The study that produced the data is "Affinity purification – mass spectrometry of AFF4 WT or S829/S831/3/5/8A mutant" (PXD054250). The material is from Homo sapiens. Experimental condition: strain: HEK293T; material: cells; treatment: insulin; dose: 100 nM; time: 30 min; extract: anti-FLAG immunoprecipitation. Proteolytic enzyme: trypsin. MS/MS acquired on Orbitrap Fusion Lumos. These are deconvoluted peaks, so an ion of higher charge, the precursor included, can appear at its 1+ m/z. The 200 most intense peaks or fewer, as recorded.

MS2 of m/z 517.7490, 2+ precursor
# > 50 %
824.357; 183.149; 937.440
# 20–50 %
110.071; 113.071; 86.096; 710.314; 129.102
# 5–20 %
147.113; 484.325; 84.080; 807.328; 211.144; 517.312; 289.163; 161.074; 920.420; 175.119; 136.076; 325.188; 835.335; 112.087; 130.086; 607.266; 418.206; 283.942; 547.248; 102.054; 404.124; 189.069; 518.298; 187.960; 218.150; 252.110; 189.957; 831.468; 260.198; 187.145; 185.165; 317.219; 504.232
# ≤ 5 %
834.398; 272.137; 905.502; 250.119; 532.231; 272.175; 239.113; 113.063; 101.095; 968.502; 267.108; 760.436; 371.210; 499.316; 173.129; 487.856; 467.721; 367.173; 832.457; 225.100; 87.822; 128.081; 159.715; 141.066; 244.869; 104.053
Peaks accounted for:
86.096 → L/I immonium
102.054 → E immonium
112.087 → R-NH3 immonium
136.076 → Y immonium
175.119 → y1
183.149 → a2
211.144 → b2
272.137 → y2-NH3
289.163 → y2
325.188 → b3
418.206 → y3
547.248 → y4
710.314 → y5
807.328 → y6-NH3
824.357 → y6
920.420 → y7-NH3
937.440 → y7
Interpretation: PLNYEENR
Match probability: 0.99
PTMs: none
Calculated mass: 1033.4829 Da
Precursor error: +0.6 ppm
Backbone bonds with an ion: 7 of 7
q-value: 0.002
Source protein: Desmocollin-3 (DSC3, Q14574)
Protein positions: 422-429